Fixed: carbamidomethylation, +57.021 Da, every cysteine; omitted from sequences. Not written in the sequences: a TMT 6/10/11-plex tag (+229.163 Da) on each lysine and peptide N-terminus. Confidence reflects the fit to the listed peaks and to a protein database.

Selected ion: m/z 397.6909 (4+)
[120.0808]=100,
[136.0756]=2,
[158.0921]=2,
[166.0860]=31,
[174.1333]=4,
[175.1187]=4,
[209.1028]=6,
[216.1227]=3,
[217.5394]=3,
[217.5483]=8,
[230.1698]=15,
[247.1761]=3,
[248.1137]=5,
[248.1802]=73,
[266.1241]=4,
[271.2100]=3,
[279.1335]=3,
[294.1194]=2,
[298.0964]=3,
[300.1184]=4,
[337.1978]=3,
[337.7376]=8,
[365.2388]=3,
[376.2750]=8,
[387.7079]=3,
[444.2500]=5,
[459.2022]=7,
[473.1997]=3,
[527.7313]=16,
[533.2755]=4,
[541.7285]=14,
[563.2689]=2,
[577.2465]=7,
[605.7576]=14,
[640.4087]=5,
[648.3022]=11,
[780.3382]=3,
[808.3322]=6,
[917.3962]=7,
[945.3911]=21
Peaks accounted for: y1 +F at 166.0860 | b3 +TSD at 533.2755 | b4 +D at 648.3022 | b5 +C at 808.3322 | b6 +H at 945.3911 | b6 2+ at 473.1997 | b7 2+ +H at 541.7285 | b8 2+ +A at 577.2465 | b9 2+ +G at 605.7576 | a5 at 780.3382 | a6 at 917.3962 | internal-HA at 209.1028 | internal-HAG at 266.1241 | internal-CH at 298.0964 | imm(F) at 120.0808 | intact tag at 230.1698
Sequence: TSDDCHHAGVLF
Certainty: 0.99
Chemical formula: C65[13C]4H103N18[15N]O22S; Precursor mass error: -0.3 ppm; Bonds covered: 8 of 11; Source protein: Hemocyanin type 1 (A0A7R6RYX0); Position in protein: 2425-2436; Specificity: one end was not made by the enzyme

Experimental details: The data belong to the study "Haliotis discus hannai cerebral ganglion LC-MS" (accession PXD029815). Sample: Haliotis discus hannai. Peptides were produced with trypsin as the protease. Setup: LTQ FT, HCD.